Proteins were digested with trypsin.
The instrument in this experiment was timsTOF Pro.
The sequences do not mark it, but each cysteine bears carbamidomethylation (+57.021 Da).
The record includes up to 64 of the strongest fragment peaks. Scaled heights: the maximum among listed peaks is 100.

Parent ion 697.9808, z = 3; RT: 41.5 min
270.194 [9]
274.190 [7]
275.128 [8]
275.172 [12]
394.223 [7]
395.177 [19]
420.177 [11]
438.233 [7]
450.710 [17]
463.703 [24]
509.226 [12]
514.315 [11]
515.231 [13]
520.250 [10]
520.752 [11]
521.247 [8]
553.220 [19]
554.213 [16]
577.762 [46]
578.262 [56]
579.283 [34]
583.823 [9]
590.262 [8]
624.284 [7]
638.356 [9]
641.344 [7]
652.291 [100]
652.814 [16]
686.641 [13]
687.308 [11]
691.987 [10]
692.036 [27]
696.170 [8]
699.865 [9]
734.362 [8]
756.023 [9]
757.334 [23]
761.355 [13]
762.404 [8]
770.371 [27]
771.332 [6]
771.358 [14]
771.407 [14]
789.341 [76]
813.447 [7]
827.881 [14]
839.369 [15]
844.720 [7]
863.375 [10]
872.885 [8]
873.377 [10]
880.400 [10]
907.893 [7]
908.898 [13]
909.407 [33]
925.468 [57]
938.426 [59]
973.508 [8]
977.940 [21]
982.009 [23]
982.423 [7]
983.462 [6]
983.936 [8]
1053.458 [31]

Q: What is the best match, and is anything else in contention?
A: HHYDVHHIDPFDTEAMK
ID confidence: secure, 99%

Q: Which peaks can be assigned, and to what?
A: 275.128 [b2]; 395.177 [b6^2]; 420.177 [b3-18]; 463.703 [b7^2]; 520.250 [b8^2]; 520.752 [b8^2 13C]; 553.220 [b4]; 577.762 [b9^2]; 578.262 [b9^2 13C]; 579.283 [y5]; 652.291 [b5]; 691.987 [precursor-18^3]; 757.334 [b12^2]; 761.355 [y13-18^2]; 770.371 [y13^2]; 771.332 [b6-18]; 789.341 [b6]; 827.881 [y14^2]; 863.375 [b14-18^2]; 907.893 [b15^2]; 909.407 [y15^2]; 938.426 [y8]; 977.940 [y16^2]; 1053.458 [y9]

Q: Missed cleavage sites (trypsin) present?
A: Count: 0.

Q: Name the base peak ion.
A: m/z: 652.291 | Ion: b5 | Description: the first 5 residues (HHYDV), charge 1+